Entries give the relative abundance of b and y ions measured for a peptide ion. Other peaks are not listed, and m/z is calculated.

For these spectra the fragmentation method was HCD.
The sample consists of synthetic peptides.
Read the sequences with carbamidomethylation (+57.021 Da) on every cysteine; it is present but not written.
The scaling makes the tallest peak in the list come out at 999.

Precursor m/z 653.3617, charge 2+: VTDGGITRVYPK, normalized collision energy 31
(147.113,320) "y1"
(201.123,250) "b2"
(244.166,999) "y2"
(400.717,60) "b8^2"
(407.229,120) "y3"
(430.193,40) "b5"
(450.251,40) "b9^2"
(495.790,250) "y9^2"
(553.304,200) "y10^2"
(603.828,470) "y11^2"
(662.398,30) "y5"
(763.446,170) "y6"
(800.426,110) "b8"
(876.530,50) "y7"
(899.495,130) "b9"
(933.552,80) "y8"
(990.573,240) "y9"
(1062.558,559) "b10"
(1105.600,509) "y10"
(1206.648,140) "y11"

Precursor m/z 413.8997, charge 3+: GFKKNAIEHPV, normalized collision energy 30
(118.086,70) "y1"
(205.097,50) "b2"
(215.139,999) "y2"
(288.169,30) "b5^2"
(297.666,20) "y5^2"
(323.687,30) "b6^2"
(333.192,40) "b3"
(352.198,60) "y3"
(454.253,50) "y8^2"
(461.287,30) "b4"
(481.241,160) "y4"
(513.280,350) "b9^2"
(518.301,200) "y9^2"
(575.330,30) "b5"
(594.325,80) "y5"
(646.367,60) "b6"
(665.362,70) "y6"
(759.451,20) "b7"
(779.405,40) "y7"
(888.494,40) "b8"
(907.500,30) "y8"

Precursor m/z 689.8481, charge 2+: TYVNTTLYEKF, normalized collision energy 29
(166.086,30) "y1"
(265.118,999) "b2"
(294.181,210) "y2"
(364.187,110) "b3"
(423.224,110) "y3"
(478.230,30) "b4"
(586.287,190) "y4"
(699.371,120) "y5"
(800.419,130) "y6"
(901.467,190) "y7"
(1015.509,529) "y8"
(1114.578,689) "y9"

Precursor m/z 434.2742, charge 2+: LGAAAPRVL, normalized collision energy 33
(171.113,400) "b2"
(242.150,190) "b3"
(242.666,40) "y4^2"
(278.184,20) "y5^2"
(313.187,50) "b4"
(387.271,20) "y3"
(484.324,559) "y4"
(555.361,420) "y5"
(626.398,490) "y6"
(697.436,320) "y7"
(754.457,999) "y8"

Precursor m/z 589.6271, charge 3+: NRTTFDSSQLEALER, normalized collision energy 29
(175.119,120) "y1"
(271.151,50) "b2"
(304.162,120) "y2"
(365.708,40) "y6^2"
(368.175,130) "b6^2"
(372.199,10) "b3"
(411.691,110) "b7^2"
(417.246,180) "y3"
(429.738,10) "y7^2"
(455.207,40) "b8^2"
(473.247,140) "b4"
(488.283,559) "y4"
(519.236,70) "b9^2"
(575.778,90) "b10^2"
(617.325,999) "y5"
(620.315,170) "b5"
(640.299,40) "b11^2"
(675.818,10) "b12^2"
(730.409,889) "y6"
(735.342,450) "b6"
(822.374,260) "b7"
(858.468,220) "y7"
(909.406,180) "b8"
(945.500,60) "y8"
(1032.532,20) "y9"
(1037.465,460) "b9"
(1150.549,40) "b10"

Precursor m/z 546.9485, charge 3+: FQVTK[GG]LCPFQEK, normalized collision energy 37
(147.113,90) "y1"
(276.134,619) "b2"
(324.671,90) "y5^2"
(375.203,80) "b3"
(404.214,150) "y3"
(476.250,40) "b4"
(551.282,210) "y4"
(582.298,20) "y8^2"
(632.821,20) "y9^2"
(648.335,999) "y5"
(718.388,40) "b5"
(808.366,320) "y6"
(831.472,20) "b6"
(921.450,230) "y7"
(1163.588,40) "y8"
(1264.635,10) "y9"

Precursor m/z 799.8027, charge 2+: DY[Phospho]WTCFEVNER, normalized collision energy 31
(175.119,190) "y1"
(304.162,100) "y2"
(359.064,959) "b2"
(418.204,320) "y3"
(517.273,280) "y4"
(545.143,300) "b3"
(646.191,120) "b4"
(646.315,380) "y5"
(793.384,529) "y6"
(953.415,919) "y7"
(1054.462,999) "y8"
(1240.542,390) "y9"

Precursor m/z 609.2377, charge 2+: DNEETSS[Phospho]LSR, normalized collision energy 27
(175.119,410) "y1"
(230.077,889) "b2"
(262.151,270) "y2"
(359.120,500) "b3"
(375.235,120) "y3"
(488.162,170) "b4"
(542.233,440) "y4"
(551.724,270) "y9^2"
(629.265,330) "y5"
(730.313,999) "y6"
(859.356,430) "y7"
(988.398,180) "y8"

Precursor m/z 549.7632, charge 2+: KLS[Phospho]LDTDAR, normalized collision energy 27
(175.119,120) "y1"
(242.186,410) "b2"
(246.156,999) "y2"
(361.183,30) "y3"
(462.231,190) "y4"
(577.258,180) "y5"
(637.296,80) "b5"
(690.342,360) "y6"
(853.370,310) "b7"
(857.340,240) "y7"
(970.424,50) "y8"

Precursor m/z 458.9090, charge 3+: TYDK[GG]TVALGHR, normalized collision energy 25
(156.593,20) "y2^2"
(175.119,90) "y1"
(185.103,40) "y3^2"
(241.645,180) "y4^2"
(265.118,190) "b2"
(277.164,240) "y5^2"
(312.178,80) "y2"
(326.698,60) "y6^2"
(362.169,30) "b5^2"
(369.199,869) "y3"
(377.222,20) "y7^2"
(380.145,40) "b3"
(411.703,50) "b6^2"
(447.222,80) "b7^2"
(482.283,639) "y4"
(498.291,130) "y8^2"
(503.764,10) "b8^2"
(532.275,10) "b9^2"
(553.320,999) "y5"
(555.804,789) "y9^2"
(637.336,260) "y10^2"
(652.389,150) "y6"
(723.331,160) "b5"
(753.437,140) "y7"
(822.399,80) "b6"
(893.436,160) "b7"